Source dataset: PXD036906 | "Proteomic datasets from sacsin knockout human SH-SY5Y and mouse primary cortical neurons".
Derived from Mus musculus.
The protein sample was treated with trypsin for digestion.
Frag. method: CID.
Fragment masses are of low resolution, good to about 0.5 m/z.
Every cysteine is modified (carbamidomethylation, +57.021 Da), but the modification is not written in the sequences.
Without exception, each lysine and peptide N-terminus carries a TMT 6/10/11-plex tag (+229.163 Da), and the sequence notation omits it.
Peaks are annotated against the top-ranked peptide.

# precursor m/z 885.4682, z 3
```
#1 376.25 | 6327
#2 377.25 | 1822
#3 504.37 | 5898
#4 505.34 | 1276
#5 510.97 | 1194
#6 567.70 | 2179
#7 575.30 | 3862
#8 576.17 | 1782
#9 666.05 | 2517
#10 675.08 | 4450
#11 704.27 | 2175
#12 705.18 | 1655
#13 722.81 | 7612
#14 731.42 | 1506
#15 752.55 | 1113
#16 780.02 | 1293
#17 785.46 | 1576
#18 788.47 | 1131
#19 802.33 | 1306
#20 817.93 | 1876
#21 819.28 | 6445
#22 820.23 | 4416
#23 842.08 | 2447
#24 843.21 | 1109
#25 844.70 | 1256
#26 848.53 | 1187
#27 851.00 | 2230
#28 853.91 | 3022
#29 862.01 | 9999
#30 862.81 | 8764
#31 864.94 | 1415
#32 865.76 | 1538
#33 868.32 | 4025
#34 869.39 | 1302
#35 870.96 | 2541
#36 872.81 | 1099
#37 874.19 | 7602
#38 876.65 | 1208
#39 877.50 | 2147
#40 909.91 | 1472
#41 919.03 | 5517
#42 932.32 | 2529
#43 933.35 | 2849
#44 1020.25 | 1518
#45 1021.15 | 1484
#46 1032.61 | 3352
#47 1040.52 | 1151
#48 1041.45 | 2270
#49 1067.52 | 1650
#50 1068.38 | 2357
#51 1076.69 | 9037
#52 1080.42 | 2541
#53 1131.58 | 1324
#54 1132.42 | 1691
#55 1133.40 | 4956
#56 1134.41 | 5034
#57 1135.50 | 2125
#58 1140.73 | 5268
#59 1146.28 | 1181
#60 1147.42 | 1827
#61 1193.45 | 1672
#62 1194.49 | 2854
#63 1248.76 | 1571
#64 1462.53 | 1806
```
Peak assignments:
y1 +K 376.25
y2 +Q 504.37
y3 +A 575.30
y4 +E 704.27
y5 +D 819.28
y6 +L 932.32
y8 +NF 1193.45
y12^2 817.93
y13^2 +L 874.19
y18^2 1134.41
b8 1020.25
b9 +I 1133.40
b11^2 +NT 675.08
b12^2 +L 731.42
b13^2 +N 788.47
b14^2 +F 862.01
b17^2 +LDE 1040.52
y5-NH3 802.33
y1 M+1 377.25
y2 M+1 505.34
y3 M+1 576.17
y5 M+1 820.23
Call: SASSSEELINTLNFLDEAQK (99%)
Chemical formula: C109[13C]8H190N26[15N]2O41
Monoisotopic mass: 2653.3852 Da
Precursor error: -0.9 ppm
From protein: EH domain-binding protein 1 (Ehbp1, Q69ZW3)
Protein positions: 241-260
Taxon: Mus musculus